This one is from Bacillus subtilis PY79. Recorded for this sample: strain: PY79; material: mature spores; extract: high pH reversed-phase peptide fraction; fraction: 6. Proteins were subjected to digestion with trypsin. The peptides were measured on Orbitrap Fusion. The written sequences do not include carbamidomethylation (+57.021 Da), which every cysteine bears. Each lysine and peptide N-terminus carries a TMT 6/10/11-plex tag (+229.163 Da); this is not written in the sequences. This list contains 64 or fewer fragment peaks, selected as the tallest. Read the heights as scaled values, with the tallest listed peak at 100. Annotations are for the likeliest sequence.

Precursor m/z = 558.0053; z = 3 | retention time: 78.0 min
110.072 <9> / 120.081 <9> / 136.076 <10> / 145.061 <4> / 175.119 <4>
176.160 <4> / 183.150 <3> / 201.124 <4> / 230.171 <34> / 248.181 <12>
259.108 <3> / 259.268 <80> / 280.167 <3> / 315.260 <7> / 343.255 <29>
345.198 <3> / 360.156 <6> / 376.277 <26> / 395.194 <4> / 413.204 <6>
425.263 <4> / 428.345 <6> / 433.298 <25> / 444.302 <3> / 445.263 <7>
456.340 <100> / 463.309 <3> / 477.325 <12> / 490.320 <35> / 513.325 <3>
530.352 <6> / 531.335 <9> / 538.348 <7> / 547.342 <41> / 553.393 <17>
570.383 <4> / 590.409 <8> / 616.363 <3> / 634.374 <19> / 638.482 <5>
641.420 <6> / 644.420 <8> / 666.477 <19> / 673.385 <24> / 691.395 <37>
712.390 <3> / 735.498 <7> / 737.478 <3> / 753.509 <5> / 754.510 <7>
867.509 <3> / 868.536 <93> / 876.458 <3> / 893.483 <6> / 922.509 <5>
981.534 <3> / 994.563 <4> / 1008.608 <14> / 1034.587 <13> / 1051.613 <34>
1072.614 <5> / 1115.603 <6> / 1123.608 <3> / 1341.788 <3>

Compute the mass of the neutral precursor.
By the relation M = (m/z − 1.00728) × 3, M is 1670.994 Da.

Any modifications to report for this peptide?
No, nothing to report.

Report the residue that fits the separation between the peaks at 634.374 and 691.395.
Between the peaks lies a gap of 57.021, matching glycine (G), for which the residue mass is 57.021.

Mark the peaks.
376.277 (y1 +K), 433.298 (y2 +G), 490.320 (y3 +G), 547.342 (y4 +G), 634.374 (y5 +S), 691.395 (y6 +G), 343.255 (b1 +L), 456.340 (b2 +L), 553.393 (b3 +P), 666.477 (b4 +L), 753.509 (b5 +S), 868.536 (b6 +D), 616.363 (y5-18), 673.385 (y6-18), 735.498 (b5-18), 315.260 (a1), 428.345 (a2), 638.482 (a4), 145.061 (int(GS)), 201.124 (int(LS)), 413.204 (int(PLSD)), 230.171 (whole tag)

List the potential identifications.
LLPLSDLGSGGGK [near certain, 99%]
Probable second peptide in the scan: TISLYDTIILHR/3 at m/z 558.67, with 175.119 (y1), 425.263 (y3), 444.302 (b2), 531.335 (b3), 538.348 (y4), 644.420 (b4), 867.509 (y7), 922.509 (b6)